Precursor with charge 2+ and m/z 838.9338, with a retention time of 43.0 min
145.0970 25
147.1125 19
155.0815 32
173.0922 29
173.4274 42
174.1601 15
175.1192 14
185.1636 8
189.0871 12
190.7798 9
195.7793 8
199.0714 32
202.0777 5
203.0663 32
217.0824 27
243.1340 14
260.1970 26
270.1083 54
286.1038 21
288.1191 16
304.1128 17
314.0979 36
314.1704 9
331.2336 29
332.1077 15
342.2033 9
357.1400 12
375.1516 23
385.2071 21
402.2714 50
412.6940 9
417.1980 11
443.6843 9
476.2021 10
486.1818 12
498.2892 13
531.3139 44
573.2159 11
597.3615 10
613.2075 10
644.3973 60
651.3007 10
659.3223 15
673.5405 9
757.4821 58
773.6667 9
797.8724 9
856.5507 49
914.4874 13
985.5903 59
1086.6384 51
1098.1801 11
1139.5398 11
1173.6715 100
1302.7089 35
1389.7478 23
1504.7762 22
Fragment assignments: 147.1125 = y1; 260.1970 = y2; 331.2336 = y3; 402.2714 = y4; 531.3139 = y5; 644.3973 = y6; 757.4821 = y7; 856.5507 = y8; 985.5903 = y9; 1086.6384 = y10; 1173.6715 = y11; 1302.7089 = y12; 1389.7478 = y13; 1504.7762 = y14; 173.0922 = b2; 288.1191 = b3; 375.1516 = b4; 155.0815 = b2-H2O; 270.1083 = b3-H2O; 357.1400 = b4-H2O; 486.1818 = b5-H2O; 573.2159 = b6-H2O; 145.0970 = a2; 189.0871 = int ST; 199.0714 = int TD-H2O; 203.0663 = int DS; 217.0824 = int TD; 243.1340 = int LE; 286.1038 = int TDS-H2O; 304.1128 = int TDS; 314.0979 = int DSE-H2O; 314.1704 = int LEA; 332.1077 = int DSE; 342.2033 = int EVI; 385.2071 = int LEAA; 417.1980 = int STEV
Potential peptides: {"ATDSESTEVILEAALK": "very strong"}
Mods: none | Monoisotopic mass: 1675.8516 Da | Explained intensity: 81% | Bond coverage: 14 of 15 | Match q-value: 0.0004 | Residues the ladder does not order: A1-T2

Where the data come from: The proteins had been digested by trypsin. The instrument in this experiment was Orbitrap Fusion; ions were fragmented by HCD.